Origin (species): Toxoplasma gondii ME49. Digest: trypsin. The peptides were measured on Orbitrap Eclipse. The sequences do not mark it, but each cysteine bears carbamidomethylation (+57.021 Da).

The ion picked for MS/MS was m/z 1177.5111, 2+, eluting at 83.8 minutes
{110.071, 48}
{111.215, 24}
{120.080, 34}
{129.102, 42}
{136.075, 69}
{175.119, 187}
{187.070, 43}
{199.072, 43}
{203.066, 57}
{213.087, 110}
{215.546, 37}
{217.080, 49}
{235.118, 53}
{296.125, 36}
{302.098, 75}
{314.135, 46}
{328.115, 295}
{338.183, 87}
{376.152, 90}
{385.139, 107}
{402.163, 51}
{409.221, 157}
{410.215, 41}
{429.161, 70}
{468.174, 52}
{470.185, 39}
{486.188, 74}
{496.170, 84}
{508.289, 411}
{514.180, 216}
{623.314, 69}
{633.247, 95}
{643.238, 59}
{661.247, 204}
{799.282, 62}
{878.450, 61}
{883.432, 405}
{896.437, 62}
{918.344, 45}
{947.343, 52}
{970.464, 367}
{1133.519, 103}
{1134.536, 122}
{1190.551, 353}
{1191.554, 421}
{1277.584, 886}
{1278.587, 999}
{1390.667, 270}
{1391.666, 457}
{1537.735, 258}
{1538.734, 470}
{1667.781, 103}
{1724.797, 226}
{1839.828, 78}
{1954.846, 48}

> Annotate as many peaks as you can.
175.119 [y1], 338.183 [y2], 409.221 [y3], 508.289 [y4], 623.314 [y5], 883.432 [y7], 970.464 [y8], 1133.519 [y9], 1190.551 [y10], 1277.584 [y11], 1390.667 [y12], 1537.735 [y13], 203.066 [b2], 799.282 [b8-H2O], 187.070 [internal GE], 199.072 [internal DT-H2O], 213.087 [internal PD], 217.080 [internal DT], 296.125 [internal DTP-H2O], 302.098 [internal DGE], 314.135 [internal DTP], 328.115 [internal PDD], 376.152 [internal PYD], 385.139 [internal PDDG], 429.161 [internal DTPD], 514.180 [internal PDDGE], 661.247 [internal PDDGEF], 120.080 [immonium F], 136.075 [immonium Y], 1191.554 [y10 isotope], 1278.587 [y11 isotope], 1391.666 [y12 isotope], 1538.734 [y13 isotope]

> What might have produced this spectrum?
#1 SDTPDDGEFISGYSPYDVAYR | almost certain

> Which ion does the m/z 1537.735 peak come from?
mz=1537.735; ion=y13; description=the last 13 residues (FISGYSPYDVAYR), charge 1+

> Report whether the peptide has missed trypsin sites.
No site was missed.